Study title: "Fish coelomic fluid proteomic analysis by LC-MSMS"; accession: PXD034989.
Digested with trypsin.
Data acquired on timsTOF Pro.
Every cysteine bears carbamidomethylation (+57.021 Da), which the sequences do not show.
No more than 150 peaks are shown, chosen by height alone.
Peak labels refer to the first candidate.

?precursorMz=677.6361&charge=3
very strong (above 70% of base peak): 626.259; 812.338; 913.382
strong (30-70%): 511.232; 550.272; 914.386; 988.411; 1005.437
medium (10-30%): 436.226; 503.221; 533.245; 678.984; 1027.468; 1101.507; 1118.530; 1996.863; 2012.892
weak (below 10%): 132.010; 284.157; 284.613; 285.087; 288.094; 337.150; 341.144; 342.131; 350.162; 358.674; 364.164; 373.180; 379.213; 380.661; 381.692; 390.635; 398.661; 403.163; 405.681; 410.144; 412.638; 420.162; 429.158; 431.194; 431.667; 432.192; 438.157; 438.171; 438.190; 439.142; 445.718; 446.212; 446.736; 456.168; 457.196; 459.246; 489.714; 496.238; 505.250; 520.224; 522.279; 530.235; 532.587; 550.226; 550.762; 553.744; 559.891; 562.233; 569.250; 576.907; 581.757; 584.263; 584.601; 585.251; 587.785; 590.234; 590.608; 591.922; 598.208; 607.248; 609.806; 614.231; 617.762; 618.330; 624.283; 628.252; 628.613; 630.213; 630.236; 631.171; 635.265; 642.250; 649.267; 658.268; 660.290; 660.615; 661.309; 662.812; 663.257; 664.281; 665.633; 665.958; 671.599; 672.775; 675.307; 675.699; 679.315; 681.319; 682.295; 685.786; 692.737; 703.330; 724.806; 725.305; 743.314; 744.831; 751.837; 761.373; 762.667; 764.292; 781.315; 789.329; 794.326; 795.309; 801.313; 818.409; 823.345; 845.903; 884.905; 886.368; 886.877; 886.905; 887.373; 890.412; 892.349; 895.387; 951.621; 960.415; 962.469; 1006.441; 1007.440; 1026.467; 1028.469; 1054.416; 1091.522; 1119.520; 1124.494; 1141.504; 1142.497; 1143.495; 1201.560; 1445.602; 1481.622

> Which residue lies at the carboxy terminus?
K, lysine.

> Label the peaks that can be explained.
y3 +GCK = 364.164; y4 +F = 511.232; y5 +D = 626.259; y6 +W = 812.338; y7 +T = 913.382; y7++ = 457.196; y8 +L = 1026.467; y9 +D = 1141.504; y12 +PNE = 1481.622; y15++ +HGN = 895.387; b3 +IQH = 379.213; b4 +G = 436.226; b5 +N = 550.272; b7 +PN = 761.373; b8 +E = 890.412; b9 +D = 1005.437; b9++ = 503.221; b10 +L = 1118.530; b12++ +TW = 703.330; y6-H2O = 794.326; y6-NH3 = 795.309; y13-H2O++ = 789.329; y15-H2O++ = 886.368; b5-NH3 = 533.245; b9-NH3 = 988.411; b10-NH3 = 1101.507; b10-H2O++ = 550.762; b11-H2O = 1201.560; b13-H2O++ = 751.837; a5 = 522.279; internal PNE = 341.144; internal TWD = 403.163; internal PNED = 456.168; internal TWDF = 550.226; y15-H2O++ iso1 = 886.877; y15-H2O++ iso2 = 887.373; y7 iso1 = 914.386; b9 iso1 = 1006.441; b9 iso2 = 1007.440; y8 iso1 = 1027.468; y8 iso2 = 1028.469; y9 iso1 = 1142.497

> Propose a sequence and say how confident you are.
IQHGNPNEDLTWDFGCK - 0.99

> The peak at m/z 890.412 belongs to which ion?
It is b8 at m/z 890.412: the first 8 residues (IQHGNPNE), charge 1+.

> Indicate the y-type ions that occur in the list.
y3, y4, y5, y6, y7, y8, y9, y12 and y15.

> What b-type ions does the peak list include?
b3, b4, b5, b7, b8, b9, b10 and b12.

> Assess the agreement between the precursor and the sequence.
Compared with the calculated m/z (677.6390), the error amounts to -4.3 ppm.